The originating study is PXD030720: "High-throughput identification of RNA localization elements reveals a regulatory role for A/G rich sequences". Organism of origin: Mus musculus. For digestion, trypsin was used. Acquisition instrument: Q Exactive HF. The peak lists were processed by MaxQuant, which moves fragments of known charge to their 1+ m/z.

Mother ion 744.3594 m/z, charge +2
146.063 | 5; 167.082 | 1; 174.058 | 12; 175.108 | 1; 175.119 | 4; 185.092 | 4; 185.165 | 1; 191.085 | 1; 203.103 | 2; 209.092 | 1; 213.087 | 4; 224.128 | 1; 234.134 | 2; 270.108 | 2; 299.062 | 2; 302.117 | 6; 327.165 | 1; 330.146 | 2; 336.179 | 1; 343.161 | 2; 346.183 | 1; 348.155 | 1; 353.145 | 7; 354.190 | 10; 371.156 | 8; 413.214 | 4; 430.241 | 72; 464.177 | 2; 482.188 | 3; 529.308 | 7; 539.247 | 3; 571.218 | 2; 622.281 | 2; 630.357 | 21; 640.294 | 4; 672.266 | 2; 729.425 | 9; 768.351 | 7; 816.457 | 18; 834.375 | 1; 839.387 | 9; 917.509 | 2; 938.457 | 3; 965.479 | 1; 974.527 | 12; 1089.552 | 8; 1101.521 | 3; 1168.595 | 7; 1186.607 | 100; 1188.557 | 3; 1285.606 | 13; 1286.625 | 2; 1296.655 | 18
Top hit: (+42.01)-MQPDGTSVTVPGTR - 99%
Calculated mass: 1486.7086 Da
Error: -2.9 ppm
Intensity explained: 78%
Protein match: Tyrosine--tRNA ligase (Yars1, A2A7S7)
Assigned peaks: 1186.607 y(12) | 430.241 y(4) | 630.357 y(6) | 1296.655 y(13)-H2O | 816.457 y(8) | 974.527 y(10) | 174.058 b(1) | 729.425 y(7) | 371.156 int PDGT | 1089.552 y(11) | 1168.595 y(12)-H2O | 529.308 y(5) | 302.117 b(2) | 146.063 a(1) | 413.214 y(4)-NH3 | 175.119 y(1) | 213.087 int PD | 185.092 int PD-CO | 917.509 y(9) | 270.108 int PDG | 672.266 b(6) | 571.218 b(5)